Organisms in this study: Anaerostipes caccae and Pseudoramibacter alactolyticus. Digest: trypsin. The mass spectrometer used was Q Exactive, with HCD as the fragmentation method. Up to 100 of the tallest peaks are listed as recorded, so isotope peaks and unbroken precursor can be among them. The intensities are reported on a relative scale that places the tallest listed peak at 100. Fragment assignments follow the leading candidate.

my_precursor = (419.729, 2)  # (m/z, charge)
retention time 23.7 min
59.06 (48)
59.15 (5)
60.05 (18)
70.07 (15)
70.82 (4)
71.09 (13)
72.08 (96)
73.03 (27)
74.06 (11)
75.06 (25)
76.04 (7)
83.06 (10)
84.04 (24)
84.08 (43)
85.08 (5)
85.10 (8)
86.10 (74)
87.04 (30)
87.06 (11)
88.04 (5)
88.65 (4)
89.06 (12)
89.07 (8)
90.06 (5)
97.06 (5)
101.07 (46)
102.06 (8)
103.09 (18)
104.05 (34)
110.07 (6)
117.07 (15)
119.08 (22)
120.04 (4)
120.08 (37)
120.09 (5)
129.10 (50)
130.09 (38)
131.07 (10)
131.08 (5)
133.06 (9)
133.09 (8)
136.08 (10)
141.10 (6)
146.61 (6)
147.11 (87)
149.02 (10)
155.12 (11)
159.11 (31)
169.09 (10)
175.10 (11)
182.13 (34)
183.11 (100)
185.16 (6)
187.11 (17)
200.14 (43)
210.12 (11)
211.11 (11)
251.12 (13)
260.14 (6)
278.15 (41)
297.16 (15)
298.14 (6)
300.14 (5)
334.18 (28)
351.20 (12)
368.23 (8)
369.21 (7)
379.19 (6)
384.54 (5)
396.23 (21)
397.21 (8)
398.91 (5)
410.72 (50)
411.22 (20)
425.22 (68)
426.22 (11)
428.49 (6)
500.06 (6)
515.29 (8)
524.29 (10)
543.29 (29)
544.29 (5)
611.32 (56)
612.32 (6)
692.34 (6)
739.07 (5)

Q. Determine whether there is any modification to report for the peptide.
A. No, none.

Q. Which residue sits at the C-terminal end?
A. K = lysine.

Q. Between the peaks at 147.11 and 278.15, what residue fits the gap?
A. Peak-to-peak difference 131.04; matches methionine (M), residue mass 131.04.

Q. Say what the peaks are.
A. immonium S 60.05, immonium V 72.08, immonium Q-NH3 84.04, immonium K-NH3 84.08, a(1) 101.07, immonium M 104.05, immonium F 120.08, y(1)-H2O 129.10, y(1)-NH3 130.09, y(1) 147.11, internal VS-CO 159.11, internal VS 187.11, a(2) 200.14, b(2)-H2O 210.12, b(2)-NH3 211.11, y(2)-H2O 260.14, y(2) 278.15, b(3)-H2O 297.16, b(3)-NH3 298.14, internal SVF 334.18, b(4)-H2O 396.23, b(4)-NH3 397.21, precursor-H2O²⁺ 410.72, precursor-H2O²⁺ M+1 411.22, y(3) 425.22, y(3) M+1 426.22, y(4) 524.29, b(5)-H2O 543.29, b(5)-H2O M+1 544.29, y(5) 611.32, b(6) 692.34

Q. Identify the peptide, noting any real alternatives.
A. QVSVFMK, 0.98

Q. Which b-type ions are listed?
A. b6.